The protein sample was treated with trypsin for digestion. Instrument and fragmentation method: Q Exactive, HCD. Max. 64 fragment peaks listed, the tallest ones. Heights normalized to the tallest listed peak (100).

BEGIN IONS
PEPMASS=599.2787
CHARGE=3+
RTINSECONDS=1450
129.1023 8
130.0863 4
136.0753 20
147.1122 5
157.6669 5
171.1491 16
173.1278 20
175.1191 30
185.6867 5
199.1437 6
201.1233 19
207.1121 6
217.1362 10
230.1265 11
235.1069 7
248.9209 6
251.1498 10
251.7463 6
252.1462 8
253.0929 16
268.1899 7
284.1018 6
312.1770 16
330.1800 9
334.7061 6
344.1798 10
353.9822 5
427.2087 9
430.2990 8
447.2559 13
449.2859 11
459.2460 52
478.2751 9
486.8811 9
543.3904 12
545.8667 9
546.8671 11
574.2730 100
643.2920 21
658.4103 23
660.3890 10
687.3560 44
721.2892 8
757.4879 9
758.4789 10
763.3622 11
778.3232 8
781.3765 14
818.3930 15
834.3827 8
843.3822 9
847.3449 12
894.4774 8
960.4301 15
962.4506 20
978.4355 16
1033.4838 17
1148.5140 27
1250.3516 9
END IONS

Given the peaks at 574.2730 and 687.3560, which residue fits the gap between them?
The interval measures 113.0830 and matches leucine or isoleucine (L/I), residue mass 113.0841.

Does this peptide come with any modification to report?
No, none.

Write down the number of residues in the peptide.
15 amino acid residues.

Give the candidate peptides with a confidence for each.
LSFYHDAGSMIDFHR
Estimated confidence: 0.99

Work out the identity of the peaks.
m/z 175.1191: y1
m/z 312.1770: y2
m/z 459.2460: y3
m/z 230.1265: y3(2+)
m/z 574.2730: y4
m/z 687.3560: y5
m/z 344.1798: y5(2+)
m/z 818.3930: y6
m/z 962.4506: y8
m/z 1033.4838: y9
m/z 1148.5140: y10
m/z 643.2920: y11(2+)
m/z 201.1233: b2
m/z 834.3827: b7
m/z 978.4355: b9
m/z 330.1800: b3-H2O
m/z 173.1278: a2
m/z 207.1121: internal SF-CO
m/z 235.1069: internal SF
m/z 253.0929: internal HD
m/z 136.0753: imm. Y

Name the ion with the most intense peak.
m/z 574.2730 is identified as y4, representing the last 4 residues (DFHR), charge 1+.

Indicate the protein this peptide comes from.
Serine carboxypeptidase-like 20 (SCPL20, Q8L7B2, Arabidopsis thaliana), residues 390 to 404; number of other genes with the same peptide: 4.

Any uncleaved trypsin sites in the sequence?
Count: 0.

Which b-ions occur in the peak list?
b2, b7 and b9.